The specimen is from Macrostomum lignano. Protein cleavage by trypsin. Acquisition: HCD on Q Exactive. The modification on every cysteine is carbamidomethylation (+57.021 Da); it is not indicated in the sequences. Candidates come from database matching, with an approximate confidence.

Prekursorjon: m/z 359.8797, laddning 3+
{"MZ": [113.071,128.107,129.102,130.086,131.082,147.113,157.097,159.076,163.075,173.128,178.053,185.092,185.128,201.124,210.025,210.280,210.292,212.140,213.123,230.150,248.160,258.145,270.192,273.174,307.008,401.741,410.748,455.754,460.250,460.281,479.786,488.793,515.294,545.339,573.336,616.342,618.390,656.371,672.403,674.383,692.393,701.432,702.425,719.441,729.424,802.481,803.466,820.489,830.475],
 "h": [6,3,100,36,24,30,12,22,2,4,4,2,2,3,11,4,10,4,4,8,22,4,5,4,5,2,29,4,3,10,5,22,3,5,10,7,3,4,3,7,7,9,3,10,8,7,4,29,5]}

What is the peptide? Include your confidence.
TGVTTRTITK (almost certain, 99%)

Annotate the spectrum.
{"147.113": "y1", "248.160": "y2", "618.390": "y5", "719.441": "y6", "820.489": "y7", "410.748": "y7++", "460.281": "y8++", "488.793": "y9++", "159.076": "b2", "258.145": "b3", "616.342": "b6", "830.475": "b8", "129.102": "y1-H2O", "130.086": "y1-NH3", "701.432": "y6-H2O", "802.481": "y7-H2O", "803.466": "y7-NH3", "401.741": "y7-H2O++", "479.786": "y9-H2O++", "131.082": "a2", "230.150": "a3", "157.097": "int. GV", "173.128": "int. VT-CO", "201.124": "int. VT", "460.250": "int. TTRT"}

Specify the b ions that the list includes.
b2, b3, b6 and b8.